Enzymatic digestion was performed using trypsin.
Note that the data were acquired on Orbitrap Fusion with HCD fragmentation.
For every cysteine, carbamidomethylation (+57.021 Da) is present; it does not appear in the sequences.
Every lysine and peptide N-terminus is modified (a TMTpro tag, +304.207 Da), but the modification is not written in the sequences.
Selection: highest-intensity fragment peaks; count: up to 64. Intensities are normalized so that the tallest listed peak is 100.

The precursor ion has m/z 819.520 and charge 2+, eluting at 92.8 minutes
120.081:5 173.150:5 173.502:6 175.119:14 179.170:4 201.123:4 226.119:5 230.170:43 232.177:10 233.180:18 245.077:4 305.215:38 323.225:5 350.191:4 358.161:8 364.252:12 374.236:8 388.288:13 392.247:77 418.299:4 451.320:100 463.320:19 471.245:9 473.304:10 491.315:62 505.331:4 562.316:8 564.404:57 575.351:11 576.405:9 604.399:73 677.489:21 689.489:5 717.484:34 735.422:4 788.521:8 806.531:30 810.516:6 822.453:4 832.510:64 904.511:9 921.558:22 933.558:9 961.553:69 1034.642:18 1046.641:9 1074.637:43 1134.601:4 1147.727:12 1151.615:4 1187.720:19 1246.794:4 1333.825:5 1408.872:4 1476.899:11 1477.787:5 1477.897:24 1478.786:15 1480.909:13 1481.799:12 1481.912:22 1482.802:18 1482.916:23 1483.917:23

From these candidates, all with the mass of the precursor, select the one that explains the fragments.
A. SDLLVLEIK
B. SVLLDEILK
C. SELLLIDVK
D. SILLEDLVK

It is B, SVLLDEILK.

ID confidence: almost certain, 99%
Peak assignments: 451.320: y1, 392.247: b1, 604.399: b3, 961.553: b6, 832.510: b5, 491.315: b2, 564.404: y2, 1074.637: b7, 305.215: tag ion, 717.484: b4, 806.531: y4, 921.558: y5, 677.489: y3, 463.320: a2, 1187.720: b8, 1034.642: y6, 1147.727: y7, 364.252: a1, 473.304: b2-H2O, 1046.641: a7, 933.558: a6, 576.405: a3, 471.245: internal-LLDE, 358.161: internal-LDE, 788.521: y4-H2O, 810.516: precursor-H2O++, 689.489: a4, 245.077: internal-DE, 1246.794: y8
Likely co-fragmented peptide: SLTESLESILSR, 2+, precursor 819.96. Ions: 175.119: y1, 505.331: b2, 575.351: y5, 735.422: b4, 822.453: b5, 904.511: y8, 1134.601: y10, 1151.615: b8